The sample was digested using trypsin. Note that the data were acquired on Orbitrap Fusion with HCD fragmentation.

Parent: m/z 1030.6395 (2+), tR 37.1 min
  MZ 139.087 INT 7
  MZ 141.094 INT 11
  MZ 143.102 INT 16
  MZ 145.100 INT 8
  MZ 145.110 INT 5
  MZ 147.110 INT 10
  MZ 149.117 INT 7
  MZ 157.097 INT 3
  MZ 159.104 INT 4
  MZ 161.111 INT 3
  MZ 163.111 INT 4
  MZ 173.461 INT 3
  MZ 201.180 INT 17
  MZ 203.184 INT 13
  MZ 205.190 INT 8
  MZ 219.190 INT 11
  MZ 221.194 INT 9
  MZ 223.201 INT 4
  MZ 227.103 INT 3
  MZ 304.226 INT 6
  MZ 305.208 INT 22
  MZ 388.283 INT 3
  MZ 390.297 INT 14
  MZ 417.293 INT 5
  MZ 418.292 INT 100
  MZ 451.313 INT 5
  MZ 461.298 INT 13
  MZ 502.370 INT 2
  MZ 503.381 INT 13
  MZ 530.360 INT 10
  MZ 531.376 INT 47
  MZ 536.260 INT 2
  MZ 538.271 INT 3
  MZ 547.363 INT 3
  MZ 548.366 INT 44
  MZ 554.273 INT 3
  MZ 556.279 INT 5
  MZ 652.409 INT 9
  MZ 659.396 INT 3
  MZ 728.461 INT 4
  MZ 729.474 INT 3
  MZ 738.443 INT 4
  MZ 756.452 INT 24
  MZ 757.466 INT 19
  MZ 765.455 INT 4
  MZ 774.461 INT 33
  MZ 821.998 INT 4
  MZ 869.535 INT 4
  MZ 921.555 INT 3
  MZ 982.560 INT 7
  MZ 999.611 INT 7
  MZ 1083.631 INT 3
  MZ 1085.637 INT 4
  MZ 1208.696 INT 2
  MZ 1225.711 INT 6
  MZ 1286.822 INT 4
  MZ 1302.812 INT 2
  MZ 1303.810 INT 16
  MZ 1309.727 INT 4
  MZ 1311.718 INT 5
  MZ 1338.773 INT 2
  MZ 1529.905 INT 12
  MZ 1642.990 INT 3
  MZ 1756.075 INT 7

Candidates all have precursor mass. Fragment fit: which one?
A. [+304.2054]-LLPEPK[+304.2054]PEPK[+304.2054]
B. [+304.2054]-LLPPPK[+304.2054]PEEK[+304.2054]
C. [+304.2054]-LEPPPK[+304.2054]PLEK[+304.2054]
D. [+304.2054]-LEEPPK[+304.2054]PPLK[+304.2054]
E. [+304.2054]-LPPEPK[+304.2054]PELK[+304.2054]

Candidate A: [+304.2054]-LLPEPK[+304.2054]PEPK[+304.2054].

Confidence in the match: very strong, 99%
Interpreted peaks:
227.10 internal PE
305.21 intact tag
390.30 a1
418.29 b1
451.31 y1
503.38 a2
530.36 y2-H2O
531.38 b2
548.37 y2
652.41 y6²⁺
659.40 y3-H2O
729.47 a4
756.45 y4-H2O
757.47 b4
765.46 y8²⁺
774.46 y4
822.00 y9²⁺
1286.82 b6
1303.81 y6
1529.91 y8
1642.99 y9